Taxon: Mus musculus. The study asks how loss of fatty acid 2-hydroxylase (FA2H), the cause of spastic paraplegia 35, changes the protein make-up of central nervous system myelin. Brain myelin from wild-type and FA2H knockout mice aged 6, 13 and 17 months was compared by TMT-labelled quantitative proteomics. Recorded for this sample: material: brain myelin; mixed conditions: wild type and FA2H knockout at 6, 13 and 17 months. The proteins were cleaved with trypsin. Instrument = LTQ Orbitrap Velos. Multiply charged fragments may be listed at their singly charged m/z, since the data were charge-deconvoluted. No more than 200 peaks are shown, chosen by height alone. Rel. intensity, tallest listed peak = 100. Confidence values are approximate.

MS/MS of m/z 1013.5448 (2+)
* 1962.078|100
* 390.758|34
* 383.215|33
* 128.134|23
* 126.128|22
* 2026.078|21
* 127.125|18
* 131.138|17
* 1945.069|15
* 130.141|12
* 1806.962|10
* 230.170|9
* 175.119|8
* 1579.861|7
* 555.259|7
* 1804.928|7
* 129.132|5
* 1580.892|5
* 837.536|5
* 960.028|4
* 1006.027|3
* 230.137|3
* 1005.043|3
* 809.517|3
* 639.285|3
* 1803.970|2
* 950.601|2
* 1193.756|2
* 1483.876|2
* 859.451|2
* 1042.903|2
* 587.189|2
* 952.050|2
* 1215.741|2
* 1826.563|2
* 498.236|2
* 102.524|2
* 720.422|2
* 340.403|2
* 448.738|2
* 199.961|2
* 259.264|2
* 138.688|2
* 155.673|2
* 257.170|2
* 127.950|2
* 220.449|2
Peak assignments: 175.12 y1, 383.22 y3, 498.24 y4, 837.54 b3, 950.60 b4, 809.52 a3, 1005.04 parent-NH3(2+), 2026.08 parent, 230.17 intact tag, 126.13 reporter ion, 127.13 reporter ion, 128.13 reporter ion, 129.13 reporter ion, 130.14 reporter ion, 131.14 reporter ion
Peptide call: (tmt)-SK(tmt)YLATASTM(ox)DHAR (fairly confident)
PTMs: a TMT 6/10/11-plex tag on the N-terminus, a TMT 6/10/11-plex tag on K2 and oxidation on M10
Calculated monoisotopic mass: 2025.0719 Da
Intensity explained: 44%
Cleavages seen: 5 of 13
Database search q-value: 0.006
Observed mass: 2025.075 Da